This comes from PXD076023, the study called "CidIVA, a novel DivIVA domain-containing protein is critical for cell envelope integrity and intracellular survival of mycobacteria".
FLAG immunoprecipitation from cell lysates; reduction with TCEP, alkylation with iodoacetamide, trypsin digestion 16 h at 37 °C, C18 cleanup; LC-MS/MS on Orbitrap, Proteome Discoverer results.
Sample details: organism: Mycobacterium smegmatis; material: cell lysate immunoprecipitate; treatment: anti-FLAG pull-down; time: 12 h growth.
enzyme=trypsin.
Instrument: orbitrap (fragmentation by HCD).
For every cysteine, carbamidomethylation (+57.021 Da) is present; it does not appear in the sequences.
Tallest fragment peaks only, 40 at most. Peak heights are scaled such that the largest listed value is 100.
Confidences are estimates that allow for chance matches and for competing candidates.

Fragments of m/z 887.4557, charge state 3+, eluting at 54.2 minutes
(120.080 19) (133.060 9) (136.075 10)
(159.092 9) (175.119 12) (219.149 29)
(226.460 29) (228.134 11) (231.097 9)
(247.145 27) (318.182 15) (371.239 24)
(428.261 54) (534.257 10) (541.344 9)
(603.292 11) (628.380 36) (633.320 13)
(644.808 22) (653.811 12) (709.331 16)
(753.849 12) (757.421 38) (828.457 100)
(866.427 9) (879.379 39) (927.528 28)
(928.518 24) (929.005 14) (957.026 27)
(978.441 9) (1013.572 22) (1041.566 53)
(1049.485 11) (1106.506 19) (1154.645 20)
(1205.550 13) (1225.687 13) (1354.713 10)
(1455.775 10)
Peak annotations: 120.08: immonium F, 175.12: y1+, 219.15: a2+, 228.13: int(LN), 231.10: int(TE), 247.15: b2+, 318.18: b3+, 371.24: y3+, 428.26: y4+, 534.26: b5+, 541.34: y5+, 628.38: y6+, 633.32: b6+, 757.42: y7+, 828.46: y8+, 927.53: y9+, 978.44: b9+, 1041.57: y10+, 1049.49: b10+, 1106.51: b11+, 1154.65: y11+, 1205.55: b12+, 1225.69: y12+, 1354.71: y13+, 1455.78: y14+
Best match: FVATDVTDEAGVTEALNVAESLGPVR
Posterior probability: 0.99
Could also be: none close
Modifications: none
Elemental formula: C115H186N30O42
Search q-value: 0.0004
Precursor neutral mass: 2659.345 Da